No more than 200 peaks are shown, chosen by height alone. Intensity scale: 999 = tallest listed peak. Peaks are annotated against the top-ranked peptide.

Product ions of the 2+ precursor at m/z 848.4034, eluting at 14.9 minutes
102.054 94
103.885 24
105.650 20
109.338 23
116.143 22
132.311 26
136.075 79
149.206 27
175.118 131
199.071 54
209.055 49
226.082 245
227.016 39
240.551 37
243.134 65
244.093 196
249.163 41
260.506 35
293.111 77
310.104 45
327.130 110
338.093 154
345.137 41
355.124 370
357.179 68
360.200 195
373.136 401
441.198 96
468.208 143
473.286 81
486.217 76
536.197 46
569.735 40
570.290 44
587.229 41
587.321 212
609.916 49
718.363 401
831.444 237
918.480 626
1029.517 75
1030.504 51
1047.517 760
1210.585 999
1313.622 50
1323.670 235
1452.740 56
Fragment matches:
- a1, 102.054
- immonium Y, 136.075
- y1, 175.118
- b2-H2O, 226.082
- internal EL, 243.134
- b2, 244.093
- internal YE, 293.111
- a3, 345.137
- b3-H2O, 355.124
- internal NEL, 357.179
- y3, 360.200
- b3, 373.136
- b4-H2O, 468.208
- y4, 473.286
- b4, 486.217
- y5-NH3, 570.290
- y5, 587.321
- y6, 718.363
- y7, 831.444
- y8, 918.480
- y9-H2O, 1029.517
- y9-NH3, 1030.504
- y9, 1047.517
- y10, 1210.585
- y11, 1323.670
- y12, 1452.740
Suggested sequence: ENELYESLMNIANR, confident
Chemical formula: C71H114N20O26S
Error: -0.7 ppm
Share of listed intensity explained: 85%
Backbone bonds with an ion: 11 of 13
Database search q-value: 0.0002
Neutral mass: 1694.792 Da
Order not shown by the fragments: E1-N2, A12-N13

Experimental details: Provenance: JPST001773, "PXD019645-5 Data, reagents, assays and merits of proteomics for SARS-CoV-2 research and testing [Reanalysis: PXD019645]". The digesting enzyme was trypsin. Run on Orbitrap Fusion Lumos.